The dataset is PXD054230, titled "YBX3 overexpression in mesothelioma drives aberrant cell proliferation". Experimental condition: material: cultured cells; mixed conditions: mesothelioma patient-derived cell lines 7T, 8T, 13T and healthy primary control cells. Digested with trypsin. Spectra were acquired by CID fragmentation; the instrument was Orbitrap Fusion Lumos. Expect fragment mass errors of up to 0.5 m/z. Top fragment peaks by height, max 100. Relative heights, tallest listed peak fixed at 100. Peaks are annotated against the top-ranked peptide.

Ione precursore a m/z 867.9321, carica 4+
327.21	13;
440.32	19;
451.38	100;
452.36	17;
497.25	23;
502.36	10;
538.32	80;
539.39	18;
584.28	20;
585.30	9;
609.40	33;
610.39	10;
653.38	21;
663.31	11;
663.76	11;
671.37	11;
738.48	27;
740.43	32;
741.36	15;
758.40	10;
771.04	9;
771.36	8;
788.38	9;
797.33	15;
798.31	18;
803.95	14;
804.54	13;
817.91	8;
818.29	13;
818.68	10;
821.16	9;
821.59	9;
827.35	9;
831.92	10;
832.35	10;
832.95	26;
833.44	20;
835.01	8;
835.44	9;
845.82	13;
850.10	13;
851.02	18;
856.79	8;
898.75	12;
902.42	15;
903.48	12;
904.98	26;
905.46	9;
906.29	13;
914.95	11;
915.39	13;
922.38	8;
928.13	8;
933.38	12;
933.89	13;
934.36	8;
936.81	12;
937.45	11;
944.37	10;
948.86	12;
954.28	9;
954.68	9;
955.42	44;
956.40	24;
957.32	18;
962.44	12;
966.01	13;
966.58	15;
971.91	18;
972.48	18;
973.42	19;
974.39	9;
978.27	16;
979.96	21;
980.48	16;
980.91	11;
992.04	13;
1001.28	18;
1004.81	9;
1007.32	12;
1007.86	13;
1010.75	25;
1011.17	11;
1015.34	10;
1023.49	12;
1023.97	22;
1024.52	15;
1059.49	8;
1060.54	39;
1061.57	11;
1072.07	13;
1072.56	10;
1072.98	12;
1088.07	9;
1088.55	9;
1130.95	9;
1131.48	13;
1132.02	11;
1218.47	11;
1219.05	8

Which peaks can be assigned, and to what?
451.38 = y1 +K(tmtpro), 538.32 = y2 +S, 609.40 = y3 +A, 738.48 = y4 +E, 771.36 = y11++, 327.21 = b4, 440.32 = b5 +L, 497.25 = b6 +G, 584.28 = b7 +S, 671.37 = b8 +S, 758.40 = b9 +S, 902.42 = b11 +GS, 973.42 = b12 +A, 1060.54 = b13 +S, 1072.56 = b23++, 740.43 = b9-H2O, 797.33 = b10-H2O, 955.42 = b12-H2O, 452.36 = y1 13C, 539.39 = y2 13C, 585.30 = b7 13C, 610.39 = y3 13C, 741.36 = b9-H2O 13C, 956.40 = b12-H2O 13C, 974.39 = b12 13C, 1061.57 = b13 13C

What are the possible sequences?
- (ac)-AAAALGSSSGSASPAVAELC(cam)QNTPETFLEASK(tmtpro): almost certain

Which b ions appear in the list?
b4, b5, b6, b7, b8, b9, b11, b12, b13 and b23.

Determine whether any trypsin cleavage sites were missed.
There are none.